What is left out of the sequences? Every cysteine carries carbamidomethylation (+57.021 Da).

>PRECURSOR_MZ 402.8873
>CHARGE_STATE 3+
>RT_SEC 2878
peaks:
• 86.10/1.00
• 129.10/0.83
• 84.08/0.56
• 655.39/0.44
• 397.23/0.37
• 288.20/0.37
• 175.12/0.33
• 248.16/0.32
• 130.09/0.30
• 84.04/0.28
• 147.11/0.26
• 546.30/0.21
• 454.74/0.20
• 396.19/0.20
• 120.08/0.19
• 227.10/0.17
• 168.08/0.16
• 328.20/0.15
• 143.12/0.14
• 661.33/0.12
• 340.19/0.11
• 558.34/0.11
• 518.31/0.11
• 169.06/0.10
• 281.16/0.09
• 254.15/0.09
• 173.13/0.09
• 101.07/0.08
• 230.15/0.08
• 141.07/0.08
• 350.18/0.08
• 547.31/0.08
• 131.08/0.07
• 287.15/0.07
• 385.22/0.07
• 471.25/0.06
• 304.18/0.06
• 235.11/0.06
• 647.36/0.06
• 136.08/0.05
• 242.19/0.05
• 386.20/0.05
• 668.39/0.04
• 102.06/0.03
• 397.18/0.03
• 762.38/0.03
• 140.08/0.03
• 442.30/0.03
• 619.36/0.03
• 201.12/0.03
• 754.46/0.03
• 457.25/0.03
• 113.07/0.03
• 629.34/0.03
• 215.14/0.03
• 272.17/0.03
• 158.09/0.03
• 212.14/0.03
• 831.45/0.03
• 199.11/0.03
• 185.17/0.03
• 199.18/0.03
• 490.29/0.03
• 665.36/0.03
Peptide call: QGLDFRLETK
Assignment confidence: 0.99
Also possible: none in contention
Formula: C53H87N15O17
Precursor mass error: -0.3 ppm
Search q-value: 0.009
Source protein: Dihydrolipoyl dehydrogenase (DPMN_117738, A0A9D4GJK4)
Protein's organism: Dreissena polymorpha
Observed mass: 1205.640 Da
Ions assigned: 86.10 = immonium L/I, 129.10 = y1-H2O, 84.08 = immonium K-NH3, 397.23 = y6 2+, 248.16 = y2, 130.09 = y1-NH3, 84.04 = immonium E-H2O, 147.11 = y1, 546.30 = int. FRLE, 454.74 = y7 2+, 396.19 = b4-H2O, 120.08 = immonium F, 168.08 = b2-H2O, 169.06 = b2-NH3, 281.16 = b3-H2O, 101.07 = a1, 230.15 = y2-H2O, 350.18 = b6-H2O 2+, 471.25 = b8-H2O 2+, 304.18 = int. FR, 102.06 = immonium E, 158.09 = a2, 490.29 = y4

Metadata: organism=Dreissena polymorpha. Proteins run briefly into SDS-PAGE, excised as a single band, trypsin digested; peptides analysed by LC-MS/MS on a Q Exactive HF. Proteins were proteolysed with trypsin.